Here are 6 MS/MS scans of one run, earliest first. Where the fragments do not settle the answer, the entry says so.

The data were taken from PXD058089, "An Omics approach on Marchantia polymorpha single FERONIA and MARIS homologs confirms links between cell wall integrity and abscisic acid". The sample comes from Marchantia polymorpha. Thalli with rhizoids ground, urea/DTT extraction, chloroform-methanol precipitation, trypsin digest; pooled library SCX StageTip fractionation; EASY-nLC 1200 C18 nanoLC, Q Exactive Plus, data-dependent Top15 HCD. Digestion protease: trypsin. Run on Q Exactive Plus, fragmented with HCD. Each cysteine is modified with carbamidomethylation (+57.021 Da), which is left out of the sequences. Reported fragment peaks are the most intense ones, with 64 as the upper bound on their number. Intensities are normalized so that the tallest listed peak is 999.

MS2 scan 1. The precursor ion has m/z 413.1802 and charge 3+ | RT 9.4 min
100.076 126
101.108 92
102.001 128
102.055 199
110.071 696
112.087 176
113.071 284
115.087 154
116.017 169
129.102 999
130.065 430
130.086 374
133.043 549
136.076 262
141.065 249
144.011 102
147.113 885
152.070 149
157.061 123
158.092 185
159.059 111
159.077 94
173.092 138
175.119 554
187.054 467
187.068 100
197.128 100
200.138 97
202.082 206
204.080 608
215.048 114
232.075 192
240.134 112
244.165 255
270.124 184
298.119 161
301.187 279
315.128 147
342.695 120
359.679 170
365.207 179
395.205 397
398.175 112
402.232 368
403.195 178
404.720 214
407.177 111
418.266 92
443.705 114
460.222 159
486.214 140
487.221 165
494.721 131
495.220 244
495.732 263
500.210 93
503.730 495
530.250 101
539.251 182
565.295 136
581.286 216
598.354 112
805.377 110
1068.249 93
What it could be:
1. CASNSH[Oxidation]YTGPK	leaning, 75%
Fragment assignments:
100.076 126 unknown
101.108 92 imm(K)
102.001 128 unknown
102.055 199 unknown
110.071 696 imm(H)
112.087 176 unknown
113.071 284 unknown
115.087 154 unknown
116.017 169 unknown
129.102 999 y1-H2O
130.065 430 unknown
130.086 374 y1-NH3
133.043 549 a1
136.076 262 imm(Y)
141.065 249 internal AS-H2O
144.011 102 unknown
147.113 885 y1
152.070 149 unknown
157.061 123 unknown
158.092 185 unknown
159.059 111 unknown
159.077 94 internal AS
173.092 138 unknown
175.119 554 unknown
187.054 467 unknown
187.068 100 unknown
197.128 100 unknown
200.138 97 unknown
202.082 206 internal SN
204.080 608 a2
215.048 114 unknown
232.075 192 b2
240.134 112 unknown
244.165 255 y2
270.124 184 unknown
298.119 161 unknown
301.187 279 y3
315.128 147 unknown
342.695 120 unknown
359.679 170 y6^2
365.207 179 unknown
395.205 397 unknown
398.175 112 unknown
402.232 368 y4
403.195 178 y7^2
404.720 214 unknown
407.177 111 parent-H2O^3
418.266 92 unknown
443.705 114 unknown
460.222 159 unknown
486.214 140 unknown
487.221 165 unknown
494.721 131 unknown
495.220 244 y9-NH3^2
495.732 263 unknown
500.210 93 unknown
503.730 495 y9^2
530.250 101 y10-H2O^2
539.251 182 y10^2
565.295 136 y5
581.286 216 unknown
598.354 112 unknown
805.377 110 y7
1068.249 93 unknown

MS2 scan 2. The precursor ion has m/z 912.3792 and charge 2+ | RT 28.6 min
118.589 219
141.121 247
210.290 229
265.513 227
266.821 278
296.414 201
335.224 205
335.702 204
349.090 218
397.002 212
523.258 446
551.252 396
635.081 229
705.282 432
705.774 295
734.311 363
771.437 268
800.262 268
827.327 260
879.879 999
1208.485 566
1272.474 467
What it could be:
1. AVNEHGACYSPDEM[Oxidation]AR selected as M+1	tentative, 60%
Fragment assignments:
118.589 219 unknown
141.121 247 unknown
210.290 229 unknown
265.513 227 unknown
266.821 278 unknown
296.414 201 unknown
335.224 205 unknown
335.702 204 unknown
349.090 218 unknown
397.002 212 unknown
523.258 446 a5
551.252 396 b5
635.081 229 unknown
705.282 432 y12^2
705.774 295 unknown
734.311 363 y6
771.437 268 unknown
800.262 268 unknown
827.327 260 unknown
879.879 999 parent-CH4SO^2
1208.485 566 unknown
1272.474 467 y11

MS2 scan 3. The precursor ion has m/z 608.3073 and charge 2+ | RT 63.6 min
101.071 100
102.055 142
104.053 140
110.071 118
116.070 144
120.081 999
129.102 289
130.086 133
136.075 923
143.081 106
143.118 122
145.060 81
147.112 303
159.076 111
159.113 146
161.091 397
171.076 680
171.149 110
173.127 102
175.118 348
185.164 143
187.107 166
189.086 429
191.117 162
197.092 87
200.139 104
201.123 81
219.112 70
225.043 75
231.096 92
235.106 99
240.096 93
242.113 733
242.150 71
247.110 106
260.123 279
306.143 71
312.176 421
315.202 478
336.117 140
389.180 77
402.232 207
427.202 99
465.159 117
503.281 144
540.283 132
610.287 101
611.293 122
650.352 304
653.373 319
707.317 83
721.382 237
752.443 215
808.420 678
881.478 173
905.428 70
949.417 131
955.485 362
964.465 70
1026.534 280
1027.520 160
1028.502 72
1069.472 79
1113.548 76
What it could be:
1. TSAFSAFTSPAK selected as M+1	confident, 99%
Fragment assignments:
101.071 100 unknown
102.055 142 unknown
104.053 140 unknown
110.071 118 unknown
116.070 144 unknown
120.081 999 imm(F)
129.102 289 y1-H2O
130.086 133 y1-NH3
136.075 923 unknown
143.081 106 unknown
143.118 122 unknown
145.060 81 unknown
147.112 303 y1
159.076 111 internal SA
159.113 146 unknown
161.091 397 a2
171.076 680 b2-H2O
171.149 110 unknown
173.127 102 unknown
175.118 348 unknown
185.164 143 unknown
187.107 166 unknown
189.086 429 b2
191.117 162 internal AF-CO
197.092 87 unknown
200.139 104 y2-H2O
201.123 81 y2-NH3
219.112 70 internal AF
225.043 75 unknown
231.096 92 unknown
235.106 99 internal FS
240.096 93 unknown
242.113 733 b3-H2O
242.150 71 unknown
247.110 106 unknown
260.123 279 b3
306.143 71 internal SAF
312.176 421 unknown
315.202 478 y3
336.117 140 unknown
389.180 77 b4-H2O
402.232 207 y4
427.202 99 unknown
465.159 117 unknown
503.281 144 y5
540.283 132 unknown
610.287 101 unknown
611.293 122 unknown
650.352 304 y6
653.373 319 unknown
707.317 83 unknown
721.382 237 y7
752.443 215 unknown
808.420 678 y8
881.478 173 unknown
905.428 70 unknown
949.417 131 unknown
955.485 362 y9
964.465 70 unknown
1026.534 280 y10
1027.520 160 unknown
1028.502 72 unknown
1069.472 79 unknown
1113.548 76 y11

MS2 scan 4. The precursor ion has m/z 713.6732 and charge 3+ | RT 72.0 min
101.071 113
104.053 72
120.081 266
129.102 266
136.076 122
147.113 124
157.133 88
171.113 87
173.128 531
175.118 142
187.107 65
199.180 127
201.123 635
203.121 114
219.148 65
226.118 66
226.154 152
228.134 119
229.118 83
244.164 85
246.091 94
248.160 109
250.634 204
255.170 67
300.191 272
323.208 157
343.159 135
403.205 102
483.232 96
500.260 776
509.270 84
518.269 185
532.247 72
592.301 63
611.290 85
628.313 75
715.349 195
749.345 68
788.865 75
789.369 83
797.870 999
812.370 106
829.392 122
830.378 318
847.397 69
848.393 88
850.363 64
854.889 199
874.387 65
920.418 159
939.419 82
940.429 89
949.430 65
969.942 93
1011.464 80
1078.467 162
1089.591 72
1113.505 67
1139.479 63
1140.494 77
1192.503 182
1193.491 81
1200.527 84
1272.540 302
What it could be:
1. SLVMNPPKPGDESYDNFTK	confident, 99%
Fragment assignments:
101.071 113 unknown
104.053 72 imm(M)
120.081 266 imm(F)
129.102 266 y1-H2O
136.076 122 imm(Y)
147.113 124 y1
157.133 88 unknown
171.113 87 unknown
173.128 531 a2
175.118 142 unknown
187.107 65 unknown
199.180 127 unknown
201.123 635 b2
203.121 114 unknown
219.148 65 unknown
226.118 66 unknown
226.154 152 internal PK
228.134 119 unknown
229.118 83 unknown
244.164 85 unknown
246.091 94 internal MN
248.160 109 y2
250.634 204 unknown
255.170 67 unknown
300.191 272 b3
323.208 157 internal PPK
343.159 135 unknown
403.205 102 unknown
483.232 96 unknown
500.260 776 unknown
509.270 84 y4
518.269 185 unknown
532.247 72 unknown
592.301 63 unknown
611.290 85 unknown
628.313 75 unknown
715.349 195 unknown
749.345 68 y13^2
788.865 75 y14-H2O^2
789.369 83 y14-H2O^2 iso1
797.870 999 y14^2
812.370 106 unknown
829.392 122 unknown
830.378 318 unknown
847.397 69 unknown
848.393 88 unknown
850.363 64 unknown
854.889 199 y15^2
874.387 65 y7
920.418 159 y16^2
939.419 82 unknown
940.429 89 unknown
949.430 65 unknown
969.942 93 y17^2
1011.464 80 unknown
1078.467 162 unknown
1089.591 72 unknown
1113.505 67 unknown
1139.479 63 unknown
1140.494 77 unknown
1192.503 182 unknown
1193.491 81 unknown
1200.527 84 unknown
1272.540 302 y11

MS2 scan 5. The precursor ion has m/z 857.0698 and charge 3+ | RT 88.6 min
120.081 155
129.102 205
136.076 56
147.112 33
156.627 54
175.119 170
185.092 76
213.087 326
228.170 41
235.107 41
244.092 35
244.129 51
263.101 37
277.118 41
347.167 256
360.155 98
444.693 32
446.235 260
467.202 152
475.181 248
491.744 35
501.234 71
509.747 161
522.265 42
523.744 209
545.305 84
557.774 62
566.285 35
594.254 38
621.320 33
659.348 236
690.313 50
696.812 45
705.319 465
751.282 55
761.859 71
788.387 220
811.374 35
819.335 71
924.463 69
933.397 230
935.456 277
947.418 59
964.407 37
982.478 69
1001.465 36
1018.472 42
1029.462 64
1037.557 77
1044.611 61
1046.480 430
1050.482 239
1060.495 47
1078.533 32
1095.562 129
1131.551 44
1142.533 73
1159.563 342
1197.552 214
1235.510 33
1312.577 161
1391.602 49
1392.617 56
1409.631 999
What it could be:
1. VKDEAM[Oxidation]ENLLPDFDFENVVGDR selected as M+1	confident, 99%
Fragment assignments:
120.081 155 imm(F)
129.102 205 unknown
136.076 56 unknown
147.112 33 unknown
156.627 54 unknown
175.119 170 y1
185.092 76 internal PD-CO
213.087 326 internal PD
228.170 41 b2
235.107 41 internal DF-CO
244.092 35 internal EN
244.129 51 internal KD
263.101 37 internal DF
277.118 41 internal FE
347.167 256 y3
360.155 98 internal PDF
444.693 32 unknown
446.235 260 y4
467.202 152 b8^2
475.181 248 internal PDFD
491.744 35 unknown
501.234 71 unknown
509.747 161 unknown
522.265 42 unknown
523.744 209 b9^2
545.305 84 y5
557.774 62 unknown
566.285 35 unknown
594.254 38 unknown
621.320 33 unknown
659.348 236 y6
690.313 50 b6
696.812 45 y12-NH3^2
705.319 465 y12^2
751.282 55 unknown
761.859 71 y13^2
788.387 220 y7
811.374 35 unknown
819.335 71 unknown
924.463 69 unknown
933.397 230 b8
935.456 277 y8
947.418 59 unknown
964.407 37 unknown
982.478 69 b9-CH4SO
1001.465 36 unknown
1018.472 42 unknown
1029.462 64 b9-NH3
1037.557 77 unknown
1044.611 61 unknown
1046.480 430 b9
1050.482 239 y9
1060.495 47 unknown
1078.533 32 unknown
1095.562 129 b10-CH4SO
1131.551 44 unknown
1142.533 73 b10-NH3
1159.563 342 b10
1197.552 214 y10
1235.510 33 unknown
1312.577 161 y11
1391.602 49 unknown
1392.617 56 unknown
1409.631 999 y12

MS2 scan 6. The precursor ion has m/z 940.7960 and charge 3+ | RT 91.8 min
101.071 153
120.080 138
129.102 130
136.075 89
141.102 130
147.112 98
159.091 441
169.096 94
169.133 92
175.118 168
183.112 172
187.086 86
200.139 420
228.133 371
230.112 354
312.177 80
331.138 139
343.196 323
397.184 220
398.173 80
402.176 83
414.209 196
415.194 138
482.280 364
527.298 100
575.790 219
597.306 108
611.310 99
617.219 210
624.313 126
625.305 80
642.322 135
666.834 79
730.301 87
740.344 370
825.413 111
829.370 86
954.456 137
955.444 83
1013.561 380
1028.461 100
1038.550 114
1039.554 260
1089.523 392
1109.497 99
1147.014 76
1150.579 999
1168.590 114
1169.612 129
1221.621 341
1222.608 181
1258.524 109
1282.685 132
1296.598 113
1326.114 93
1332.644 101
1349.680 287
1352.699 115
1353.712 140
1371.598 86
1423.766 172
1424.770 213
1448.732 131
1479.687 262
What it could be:
1. QVWLDPDTGMDLVQAPVEEVDGLHR selected as M+1	confident, 99%
Fragment assignments:
101.071 153 a1
120.080 138 unknown
129.102 130 unknown
136.075 89 unknown
141.102 130 internal AP-CO
147.112 98 unknown
159.091 441 imm(W)
169.096 94 internal AP
169.133 92 unknown
175.118 168 y1
183.112 172 unknown
187.086 86 unknown
200.139 420 a2
228.133 371 b2
230.112 354 unknown
312.177 80 y2
331.138 139 unknown
343.196 323 unknown
397.184 220 b3-NH3
398.173 80 unknown
402.176 83 unknown
414.209 196 b3
415.194 138 internal WLD
482.280 364 y4
527.298 100 b4
575.790 219 y10^2
597.306 108 y5
611.310 99 y11^2
617.219 210 internal PDTGMD
624.313 126 b5-H2O
625.305 80 b5-NH3
642.322 135 b5
666.834 79 y12-NH3^2
730.301 87 unknown
740.344 370 unknown
825.413 111 y7
829.370 86 unknown
954.456 137 y8
955.444 83 b8
1013.561 380 unknown
1028.461 100 unknown
1038.550 114 unknown
1039.554 260 unknown
1089.523 392 y20^2
1109.497 99 unknown
1147.014 76 y21^2
1150.579 999 y10
1168.590 114 unknown
1169.612 129 unknown
1221.621 341 y11
1222.608 181 unknown
1258.524 109 b11
1282.685 132 unknown
1296.598 113 y23^2
1326.114 93 unknown
1332.644 101 y12-NH3
1349.680 287 y12
1352.699 115 unknown
1353.712 140 unknown
1371.598 86 b12
1423.766 172 unknown
1424.770 213 unknown
1448.732 131 y13
1479.687 262 unknown